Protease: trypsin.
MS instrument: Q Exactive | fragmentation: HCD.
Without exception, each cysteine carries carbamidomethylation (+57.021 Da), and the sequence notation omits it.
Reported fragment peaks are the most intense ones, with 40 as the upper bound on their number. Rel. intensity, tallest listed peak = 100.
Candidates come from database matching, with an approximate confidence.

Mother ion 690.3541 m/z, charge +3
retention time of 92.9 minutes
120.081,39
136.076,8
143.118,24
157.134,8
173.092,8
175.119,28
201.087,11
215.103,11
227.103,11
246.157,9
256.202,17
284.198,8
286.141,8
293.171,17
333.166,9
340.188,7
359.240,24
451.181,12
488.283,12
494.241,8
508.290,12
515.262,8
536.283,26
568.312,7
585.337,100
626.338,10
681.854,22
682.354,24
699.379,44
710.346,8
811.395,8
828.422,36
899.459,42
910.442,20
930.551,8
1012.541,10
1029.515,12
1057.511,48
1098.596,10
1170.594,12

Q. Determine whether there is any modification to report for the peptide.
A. None.

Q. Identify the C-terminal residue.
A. R = arginine.

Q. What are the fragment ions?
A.
y5 585.337
b10 1057.511
y6 699.379
y8 899.459
imm(F) 120.081
y7 828.422
y1 175.119
b5 536.283
y3 359.240
y6-NH3 682.354
b9 910.442
y5++ 293.171
a10 1029.515
y4 488.283
a5 508.290
b11 1170.594
int(AE) 201.087
int(PE) 227.103
b2 215.103
y9 1012.541
y2 246.157
y13-NH3++ 710.346
b3 286.141
y7-NH3 811.395
imm(Y) 136.076
int(AE-CO) 173.092
int(PEL) 340.188
y5-NH3 568.312

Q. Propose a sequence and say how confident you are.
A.
- VDAIHPGYGFLAENPELAR (prob. 99%)

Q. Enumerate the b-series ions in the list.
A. b2, b3, b5, b9, b10 and b11.